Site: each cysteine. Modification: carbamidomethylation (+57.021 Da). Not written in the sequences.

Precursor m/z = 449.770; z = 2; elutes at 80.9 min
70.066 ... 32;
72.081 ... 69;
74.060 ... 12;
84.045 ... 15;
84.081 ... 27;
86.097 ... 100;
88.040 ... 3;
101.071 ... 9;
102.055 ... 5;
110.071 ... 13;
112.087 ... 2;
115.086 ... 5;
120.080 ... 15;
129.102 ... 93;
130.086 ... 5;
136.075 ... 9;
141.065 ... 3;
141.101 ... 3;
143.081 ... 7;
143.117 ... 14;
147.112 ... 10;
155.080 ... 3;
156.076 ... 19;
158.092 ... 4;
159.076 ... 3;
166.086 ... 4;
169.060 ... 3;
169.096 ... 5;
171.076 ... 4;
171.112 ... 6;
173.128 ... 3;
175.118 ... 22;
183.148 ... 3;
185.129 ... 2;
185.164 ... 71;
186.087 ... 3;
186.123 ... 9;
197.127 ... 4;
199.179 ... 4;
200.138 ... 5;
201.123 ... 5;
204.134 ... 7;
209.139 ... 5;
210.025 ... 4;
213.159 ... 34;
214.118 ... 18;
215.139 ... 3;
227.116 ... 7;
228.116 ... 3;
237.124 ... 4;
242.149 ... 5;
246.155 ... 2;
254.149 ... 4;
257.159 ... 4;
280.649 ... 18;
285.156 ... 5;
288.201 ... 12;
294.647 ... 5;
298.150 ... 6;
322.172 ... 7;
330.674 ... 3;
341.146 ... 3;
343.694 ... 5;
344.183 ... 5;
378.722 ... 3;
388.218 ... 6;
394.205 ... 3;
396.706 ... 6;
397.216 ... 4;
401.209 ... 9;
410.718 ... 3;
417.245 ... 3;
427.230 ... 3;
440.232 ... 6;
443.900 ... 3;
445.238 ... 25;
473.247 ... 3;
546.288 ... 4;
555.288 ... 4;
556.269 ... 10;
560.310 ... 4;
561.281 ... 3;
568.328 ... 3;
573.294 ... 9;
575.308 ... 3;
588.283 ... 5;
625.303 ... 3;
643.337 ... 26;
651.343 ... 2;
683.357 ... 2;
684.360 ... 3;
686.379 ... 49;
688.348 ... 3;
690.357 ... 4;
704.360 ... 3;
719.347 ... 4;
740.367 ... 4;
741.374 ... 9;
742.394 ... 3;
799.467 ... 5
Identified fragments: {"y1 +K": 147.112, "y2 +G": 204.134, "y4 +PS": 388.218, "y5 +G": 445.238, "y6 +Q": 573.294, "y7 +L": 686.379, "y7++": 343.694, "y8 +I": 799.467, "b2 +VI": 213.159, "y1-H2O": 129.102, "y1-NH3": 130.086, "y2-H2O": 186.123, "y5-H2O": 427.230, "y5-H2O++": 214.118, "y6-H2O": 555.288, "y6-NH3": 556.269, "a2": 185.164, "int GP": 155.080, "int QG-CO": 158.092, "int QG": 186.087, "int LQ": 242.149, "imm P": 70.066, "imm V": 72.081, "imm Q-NH3": 84.045, "imm K-NH3": 84.081, "imm L/I": 86.097, "imm Q": 101.071}
Sequence: VILQGPSGK
Confidence: 99%
Alternative assignments: none in contention
Modified residues: none | Bonds covered: 7 of 8 | Order taken from the database: P6-S7

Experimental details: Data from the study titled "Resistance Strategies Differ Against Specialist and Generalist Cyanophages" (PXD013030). Sample details: organism: Synechococcus; treatment: cyanophage infection. The proteins had been digested by trypsin. MS instrument: Q Exactive | fragmentation: HCD.